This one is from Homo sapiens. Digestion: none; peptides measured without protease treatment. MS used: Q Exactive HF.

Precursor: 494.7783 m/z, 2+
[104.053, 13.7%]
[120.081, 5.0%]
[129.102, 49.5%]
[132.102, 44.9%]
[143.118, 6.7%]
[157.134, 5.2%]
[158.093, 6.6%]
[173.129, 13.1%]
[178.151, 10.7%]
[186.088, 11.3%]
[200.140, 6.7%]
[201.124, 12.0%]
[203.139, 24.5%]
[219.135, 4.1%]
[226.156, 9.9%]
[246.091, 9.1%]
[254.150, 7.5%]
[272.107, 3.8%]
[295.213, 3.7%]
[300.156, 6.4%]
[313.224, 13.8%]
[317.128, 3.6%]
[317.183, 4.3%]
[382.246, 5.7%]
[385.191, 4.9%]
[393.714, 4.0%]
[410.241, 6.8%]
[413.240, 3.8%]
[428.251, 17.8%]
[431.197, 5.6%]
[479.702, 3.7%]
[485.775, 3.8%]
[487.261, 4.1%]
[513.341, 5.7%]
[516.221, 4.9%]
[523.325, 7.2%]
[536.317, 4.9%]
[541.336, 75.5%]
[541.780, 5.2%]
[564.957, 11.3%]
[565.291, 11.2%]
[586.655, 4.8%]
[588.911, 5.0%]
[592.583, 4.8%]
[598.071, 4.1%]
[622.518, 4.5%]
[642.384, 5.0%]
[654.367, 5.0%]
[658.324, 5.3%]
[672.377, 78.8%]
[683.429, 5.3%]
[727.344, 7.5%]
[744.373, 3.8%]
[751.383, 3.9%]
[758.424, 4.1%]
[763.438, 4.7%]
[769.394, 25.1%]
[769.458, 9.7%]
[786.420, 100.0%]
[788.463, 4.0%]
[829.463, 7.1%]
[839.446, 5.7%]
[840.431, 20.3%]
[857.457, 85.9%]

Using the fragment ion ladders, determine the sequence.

At charge 2+, a precursor m/z of 494.7783 gives a neutral mass of 987.542 Da.

y ions, from the C-terminus, starting at water plus a proton (19.018):
y1 132.102: +113.084 = L/I
y2 203.139: +71.037 = A
y3 317.183: +114.044 = N
Interval from the last y ion to the full peptide (MH+): 671.37 = a gap (residues unknown)

Here is the b series, read from the N-terminus and starting from a proton (1.007):
b2 200.140: +199.133 = a gap that could be A + K
b3 313.224: +113.084 = L/I
b4 428.251: +115.027 = D
b5 541.336: +113.085 = L/I
b6 672.377: +131.041 = M
b7 786.420: +114.043 = N
b8 857.457: +71.037 = A
Taking water and the last b ion from MH+ leaves 113.08 = L/I

Together the steps give <gap 199.133>LDLMNAL, with each open stretch written as its mass. Any L could be I.

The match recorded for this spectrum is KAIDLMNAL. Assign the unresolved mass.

KA accounts for the 199.133 gap (calc. 199.132).
The peptide's calculated mass is 987.542 Da.

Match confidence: 99%
Peak annotations:
immonium M: 104.053
y1: 132.102
int. NA-CO: 158.093
int. NA: 186.088
b2: 200.140
y2: 203.139
int. MN: 246.091
b3-H2O: 295.213
y3-NH3: 300.156
b3: 313.224
int. MNA: 317.128
y3: 317.183
b7^2: 393.714
b4-H2O: 410.241
int. AIDL: 413.240
b4: 428.251
y4-NH3: 431.197
p-H2O^2: 485.775
a5: 513.341
b5-H2O: 523.325
b5: 541.336
b6-H2O: 654.367
y6-H2O: 658.324
b6: 672.377
a7: 758.424
b7-NH3: 769.394
b7: 786.420
a8: 829.463
b8-H2O: 839.446
b8-NH3: 840.431
b8: 857.457